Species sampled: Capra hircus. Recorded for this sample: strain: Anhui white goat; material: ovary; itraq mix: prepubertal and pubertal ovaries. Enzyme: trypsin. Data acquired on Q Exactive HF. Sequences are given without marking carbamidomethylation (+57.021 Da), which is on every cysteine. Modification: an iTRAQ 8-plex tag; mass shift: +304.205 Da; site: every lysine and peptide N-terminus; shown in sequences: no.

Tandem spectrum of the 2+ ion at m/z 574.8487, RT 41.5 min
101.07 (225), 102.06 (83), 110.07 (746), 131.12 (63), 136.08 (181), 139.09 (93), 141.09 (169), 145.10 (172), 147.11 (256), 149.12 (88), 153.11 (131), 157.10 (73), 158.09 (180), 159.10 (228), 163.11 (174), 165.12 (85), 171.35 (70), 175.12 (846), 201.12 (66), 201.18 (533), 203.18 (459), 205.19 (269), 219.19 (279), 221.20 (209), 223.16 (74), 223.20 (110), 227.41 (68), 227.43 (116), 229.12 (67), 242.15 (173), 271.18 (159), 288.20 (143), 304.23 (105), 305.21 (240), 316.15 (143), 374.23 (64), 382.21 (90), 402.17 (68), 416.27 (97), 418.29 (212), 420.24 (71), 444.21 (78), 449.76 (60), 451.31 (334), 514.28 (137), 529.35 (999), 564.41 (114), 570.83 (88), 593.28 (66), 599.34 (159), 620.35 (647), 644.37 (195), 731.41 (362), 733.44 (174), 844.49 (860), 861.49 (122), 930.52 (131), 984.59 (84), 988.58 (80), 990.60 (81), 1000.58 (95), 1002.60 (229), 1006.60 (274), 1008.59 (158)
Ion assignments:
- 101.07: imm Q
- 158.09: y1-NH3
- 175.12: y1
- 271.18: y2-NH3
- 288.20: y2
- 316.15: int SDL
- 416.27: y3
- 418.29: b1
- 444.21: int SDLQ
- 529.35: y4
- 620.35: b3
- 644.37: y5
- 731.41: y6
- 733.44: b4
- 861.49: b5
Peptide call: LSDLQIR
Confidence: 99%
Alternative assignments: -
Modifications: only the fixed ones
Elemental formula: C43[13C]7H89N14[15N]O15
Monoisotopic mass: 1147.6868 Da
Precursor error: -3.4 ppm
Matched intensity: 35%
Bond coverage: 6 of 6
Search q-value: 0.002
Observed mass: 1147.683 Da